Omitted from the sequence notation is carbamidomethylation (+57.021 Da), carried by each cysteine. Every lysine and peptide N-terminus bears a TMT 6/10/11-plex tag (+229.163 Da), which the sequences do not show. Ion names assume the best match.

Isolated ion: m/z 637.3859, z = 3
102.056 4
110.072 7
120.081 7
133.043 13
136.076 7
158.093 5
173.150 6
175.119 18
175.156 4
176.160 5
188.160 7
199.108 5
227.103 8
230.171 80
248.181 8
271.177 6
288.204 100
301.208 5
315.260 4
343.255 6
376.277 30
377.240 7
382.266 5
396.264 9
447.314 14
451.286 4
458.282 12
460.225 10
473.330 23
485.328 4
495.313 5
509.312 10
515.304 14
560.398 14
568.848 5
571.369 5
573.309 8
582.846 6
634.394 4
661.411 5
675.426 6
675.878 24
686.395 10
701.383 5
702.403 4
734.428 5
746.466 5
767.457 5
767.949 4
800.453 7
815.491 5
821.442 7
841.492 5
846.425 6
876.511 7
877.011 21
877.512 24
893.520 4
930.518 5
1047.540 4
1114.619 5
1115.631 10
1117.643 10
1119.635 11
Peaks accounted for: 376.277 is y1 | 447.314 is y2 | 560.398 is y3 | 675.426 is y4 | 746.466 is y5 | 1119.635 is y8 | 767.457 is y10++ | 377.240 is b1 | 396.264 is b3++ | 509.312 is b5++ | 582.846 is b6++ | 675.878 is b8++ | 876.511 is y6-NH3 | 102.056 is immonium E | 120.081 is immonium F | 230.171 is cleaved tag
Candidates, best first: {"FGKPEFADLAK": "very high"}
Modifications: only the fixed ones | Calculated mass: 1909.1282 Da | Precursor error: +4.0 ppm | Explained intensity: 34% | Bonds covered: 8 of 10 | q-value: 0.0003 | Protein match: PRA1 family protein (ARL6IP5, I3KJS6) | Protein positions: 23-33 | Observed mass: 1909.136 Da

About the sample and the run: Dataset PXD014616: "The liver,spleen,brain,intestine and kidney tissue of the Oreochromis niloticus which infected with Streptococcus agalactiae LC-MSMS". The sample material stems from Oreochromis niloticus niloticus. Sample conditions: fraction: 5. Cleaved with trypsin. The fragmentation method was HCD, and the measurements were made on Q Exactive.